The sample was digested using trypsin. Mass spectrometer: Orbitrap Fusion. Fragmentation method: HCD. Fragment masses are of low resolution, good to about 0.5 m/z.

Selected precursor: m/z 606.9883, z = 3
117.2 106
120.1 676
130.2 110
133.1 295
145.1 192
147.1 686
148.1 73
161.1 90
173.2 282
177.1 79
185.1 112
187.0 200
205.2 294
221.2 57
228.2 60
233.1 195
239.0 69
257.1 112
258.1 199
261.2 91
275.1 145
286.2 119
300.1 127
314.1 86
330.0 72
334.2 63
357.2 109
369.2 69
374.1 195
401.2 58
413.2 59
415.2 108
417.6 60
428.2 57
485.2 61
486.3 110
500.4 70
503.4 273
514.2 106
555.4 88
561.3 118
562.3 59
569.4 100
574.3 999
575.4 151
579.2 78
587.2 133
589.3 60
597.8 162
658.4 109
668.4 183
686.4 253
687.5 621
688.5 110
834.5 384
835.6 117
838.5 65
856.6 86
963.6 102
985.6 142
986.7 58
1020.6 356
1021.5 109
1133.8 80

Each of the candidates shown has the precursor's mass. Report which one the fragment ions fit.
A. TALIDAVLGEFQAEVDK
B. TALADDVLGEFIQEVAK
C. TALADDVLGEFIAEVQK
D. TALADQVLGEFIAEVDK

TALADDVLGEFIAEVQK, candidate C.

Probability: 99%
Peak annotations: imm(F) (120.1), y1-NH3 (130.2), a2 (145.1), y1 (147.1), b2 (173.2), y2 (275.1), b3 (286.2), b4 (357.2), y3 (374.1), y4-H2O (485.2), y4-NH3 (486.3), y4 (503.4), b6-H2O (569.4), y5 (574.3), y5 iso1 (575.4), b6 (587.2), a7 (658.4), b7-H2O (668.4), b7 (686.4), y6 (687.5), y6 iso1 (688.5), y7 (834.5), y7 iso1 (835.6), b9-H2O (838.5), b9 (856.6), y8 (963.6), b10 (985.6), b10 iso1 (986.7), y9 (1020.6), y9 iso1 (1021.5), y10 (1133.8)